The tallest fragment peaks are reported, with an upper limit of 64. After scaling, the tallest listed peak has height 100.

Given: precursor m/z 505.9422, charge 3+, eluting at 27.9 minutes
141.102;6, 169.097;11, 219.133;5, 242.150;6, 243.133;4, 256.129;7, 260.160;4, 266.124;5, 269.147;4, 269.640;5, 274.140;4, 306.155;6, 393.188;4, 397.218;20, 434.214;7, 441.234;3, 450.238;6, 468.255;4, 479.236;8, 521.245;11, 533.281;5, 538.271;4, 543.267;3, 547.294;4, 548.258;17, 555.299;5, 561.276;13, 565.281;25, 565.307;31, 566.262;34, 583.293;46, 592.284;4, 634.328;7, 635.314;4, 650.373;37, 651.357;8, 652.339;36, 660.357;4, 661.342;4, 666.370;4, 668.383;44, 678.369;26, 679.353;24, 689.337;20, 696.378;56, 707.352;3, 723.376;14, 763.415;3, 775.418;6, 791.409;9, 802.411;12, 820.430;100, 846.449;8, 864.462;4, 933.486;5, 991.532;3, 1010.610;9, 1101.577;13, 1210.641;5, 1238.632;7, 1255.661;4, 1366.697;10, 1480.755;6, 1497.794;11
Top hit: QPRNSLPASPAHQL
Certainty: good, 90%
Mods: none
Bond coverage: 8 of 13
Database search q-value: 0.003
From protein: Histone-lysine N-methyltransferase, H3 lysine-79 specific (DOT1L, Q8TEK3)
Protein positions: 993-1006
Order taken from the database: Q1-S5, Q13-L14
Fragment matches:
* 820.430 = y8
* 696.378 = b6
* 583.293 = b5
* 668.383 = a6
* 652.339 = y6
* 566.262 = b5-NH3
* 565.307 = y5
* 678.369 = b6-H2O
* 565.281 = b5-H2O
* 679.353 = b6-NH3
* 397.218 = y3
* 723.376 = y7
* 1101.577 = b11-H2O
* 561.276 = internal-PASPAH
* 802.411 = y8-H2O
* 169.097 = internal-PA
* 1366.697 = b13-H2O
* 479.236 = b4-NH3
* 846.449 = b8-H2O
* 1238.632 = b12-H2O
* 434.214 = internal-PAHQ
* 256.129 = internal-PAS
* 634.328 = y6-H2O
* 141.102 = internal-PA-CO
* 306.155 = internal-PAH
* 242.150 = y2-H2O
* 775.418 = b7-H2O
* 933.486 = b9-H2O
* 555.299 = a5
* 266.124 = internal-HQ
* 468.255 = y4
* 393.188 = internal-SPAH
* 635.314 = y6-NH3
* 260.160 = y2
* 864.462 = b8
* 243.133 = y2-NH3

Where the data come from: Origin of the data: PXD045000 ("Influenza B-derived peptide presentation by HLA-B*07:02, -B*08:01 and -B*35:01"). The sample was taken from Homo sapiens. Sample details: strain: C1R.B*07:02; material: B-lymphoblastoid cells; genotype: transfected with HLA-B*07:02; treatment: uninfected; extract: HLA class I peptides immunopurified with W6/32 antibody; fraction: pool 2. Protease digestion: not performed. The instrument was Q Exactive.